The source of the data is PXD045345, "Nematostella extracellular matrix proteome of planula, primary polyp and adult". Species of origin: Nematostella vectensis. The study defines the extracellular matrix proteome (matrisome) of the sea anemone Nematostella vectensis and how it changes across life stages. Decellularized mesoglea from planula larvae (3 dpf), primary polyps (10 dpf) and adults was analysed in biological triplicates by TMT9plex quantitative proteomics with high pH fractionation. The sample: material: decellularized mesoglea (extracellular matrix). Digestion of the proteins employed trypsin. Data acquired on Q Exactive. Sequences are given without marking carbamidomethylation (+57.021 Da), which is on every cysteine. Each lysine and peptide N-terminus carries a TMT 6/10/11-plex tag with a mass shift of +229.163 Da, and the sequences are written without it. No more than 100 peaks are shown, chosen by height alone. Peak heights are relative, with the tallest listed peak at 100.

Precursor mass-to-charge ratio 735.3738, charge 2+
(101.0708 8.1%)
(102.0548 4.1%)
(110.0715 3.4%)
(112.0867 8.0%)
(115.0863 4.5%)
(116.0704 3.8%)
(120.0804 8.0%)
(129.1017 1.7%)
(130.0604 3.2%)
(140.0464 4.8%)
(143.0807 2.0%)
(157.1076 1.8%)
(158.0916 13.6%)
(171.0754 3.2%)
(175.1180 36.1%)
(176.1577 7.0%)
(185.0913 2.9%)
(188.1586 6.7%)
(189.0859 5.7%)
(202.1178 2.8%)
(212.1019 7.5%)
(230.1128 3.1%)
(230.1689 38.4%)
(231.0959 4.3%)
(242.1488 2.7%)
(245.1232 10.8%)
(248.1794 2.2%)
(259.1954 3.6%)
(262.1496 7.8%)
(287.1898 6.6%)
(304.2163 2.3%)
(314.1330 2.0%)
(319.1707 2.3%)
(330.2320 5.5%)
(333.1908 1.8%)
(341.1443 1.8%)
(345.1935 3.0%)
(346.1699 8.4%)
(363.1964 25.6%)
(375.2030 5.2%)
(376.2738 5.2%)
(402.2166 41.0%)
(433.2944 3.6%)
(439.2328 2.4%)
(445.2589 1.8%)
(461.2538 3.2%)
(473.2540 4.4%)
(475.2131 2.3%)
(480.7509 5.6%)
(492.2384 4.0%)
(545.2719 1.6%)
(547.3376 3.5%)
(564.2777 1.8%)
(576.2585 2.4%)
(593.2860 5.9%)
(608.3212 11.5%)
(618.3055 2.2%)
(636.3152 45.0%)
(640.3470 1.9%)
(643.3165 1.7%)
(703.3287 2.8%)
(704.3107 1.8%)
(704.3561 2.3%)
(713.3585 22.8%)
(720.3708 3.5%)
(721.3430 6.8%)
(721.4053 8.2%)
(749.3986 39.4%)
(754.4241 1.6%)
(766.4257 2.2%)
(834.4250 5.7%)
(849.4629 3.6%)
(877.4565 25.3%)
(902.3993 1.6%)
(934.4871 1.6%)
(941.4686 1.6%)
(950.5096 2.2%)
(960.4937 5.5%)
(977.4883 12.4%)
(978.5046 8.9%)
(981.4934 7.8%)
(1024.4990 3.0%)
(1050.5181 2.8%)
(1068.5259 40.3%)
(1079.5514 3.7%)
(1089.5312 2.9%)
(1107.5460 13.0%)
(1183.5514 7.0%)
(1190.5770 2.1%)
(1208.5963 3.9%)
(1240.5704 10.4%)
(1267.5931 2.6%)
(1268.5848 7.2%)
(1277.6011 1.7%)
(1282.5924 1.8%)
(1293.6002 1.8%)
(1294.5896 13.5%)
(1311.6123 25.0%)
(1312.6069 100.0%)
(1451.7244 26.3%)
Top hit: GDSFIQTETSR, firm
Molecular formula: C59[13C]4H101N16[15N]O23; Calculated monoisotopic mass: 1468.7361 Da; Cleavages seen: 10 of 10; Source protein: protein disulfide-isomerase (NEMVEDRAFT_v1g239368, A7RMG9); Observed mass: 1468.733 Da; Residues whose order the peaks leave open: none
Interpreted peaks: 101.07 = imm(Q), 102.05 = imm(E), 112.09 = imm(R-NH3), 120.08 = imm(F), 157.11 = y1-H2O, 158.09 = y1-NH3, 171.08 = internal TS-H2O, 175.12 = y1, 189.09 = internal TS, 202.12 = internal QT-CO, 212.10 = internal QT-H2O, 230.11 = internal QT, 230.17 = whole tag, 231.10 = internal TE, 242.15 = internal IQ, 245.12 = y2-NH3, 259.20 = a1, 262.15 = y2, 287.19 = b1, 346.17 = y3-NH3, 363.20 = y3, 402.22 = b2, 461.25 = a3, 475.21 = y4-NH3, 492.24 = y4, 576.26 = y5-NH3, 593.29 = y5, 608.32 = a4, 618.31 = b4-H2O, 636.32 = b4, 703.33 = y6-H2O, 704.31 = y6-NH3, 721.34 = y6, 721.41 = a5, 749.40 = b5, 834.43 = y7, 849.46 = a6, 877.46 = b6, 950.51 = a7, 960.49 = b7-H2O, 978.50 = b7, 981.49 = y8, 1050.52 = y9-H2O, 1068.53 = y9, 1079.55 = a8, 1089.53 = b8-H2O, 1107.55 = b8, 1183.55 = y10, 1190.58 = b9-H2O, 1208.60 = b9